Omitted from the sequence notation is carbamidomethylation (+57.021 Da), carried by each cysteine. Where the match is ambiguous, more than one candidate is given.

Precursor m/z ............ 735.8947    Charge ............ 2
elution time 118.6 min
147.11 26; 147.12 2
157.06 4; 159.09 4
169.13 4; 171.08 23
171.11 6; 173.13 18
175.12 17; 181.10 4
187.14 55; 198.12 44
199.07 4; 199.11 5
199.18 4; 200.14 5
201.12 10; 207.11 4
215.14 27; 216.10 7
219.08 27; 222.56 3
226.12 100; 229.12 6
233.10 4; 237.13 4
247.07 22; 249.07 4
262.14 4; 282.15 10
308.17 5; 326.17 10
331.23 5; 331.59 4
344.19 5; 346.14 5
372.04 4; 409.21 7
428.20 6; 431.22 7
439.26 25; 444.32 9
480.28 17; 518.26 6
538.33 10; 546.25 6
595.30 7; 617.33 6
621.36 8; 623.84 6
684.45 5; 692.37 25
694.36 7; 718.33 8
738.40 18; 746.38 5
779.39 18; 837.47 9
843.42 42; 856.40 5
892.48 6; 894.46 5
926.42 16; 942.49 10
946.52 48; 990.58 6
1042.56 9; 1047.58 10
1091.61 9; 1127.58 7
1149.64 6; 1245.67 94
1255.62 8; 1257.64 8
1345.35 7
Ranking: {"PQPTTPVELVFDK": "confident, 99%"}
Mods: none
Molecular formula: C68H107N15O21
Theoretical neutral mass: 1469.7766 Da
Precursor error: -1.2 ppm
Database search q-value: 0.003
Organism: Bdellovibrio bacteriovorus
Residues whose order the peaks leave open: P1-Q2, P3-T4, P6-E8, L9-V10
Fragment assignments:
147.11 y1
198.12 a2
226.12 b2
262.14 y2
326.17 int PVE
409.21 y3
439.26 int PVEL
538.33 int PVELV
621.36 y5
946.52 y8
1047.58 y9
1245.67 y11

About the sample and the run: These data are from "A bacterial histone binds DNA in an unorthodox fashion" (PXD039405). Sample conditions: organism: Bdellovibrio bacteriovorus; material: cells; extract: whole cell extract; method: Q Exactive, HCD, 120 min gradient. Peptides were generated by digestion with trypsin. Fragmentation | HCD.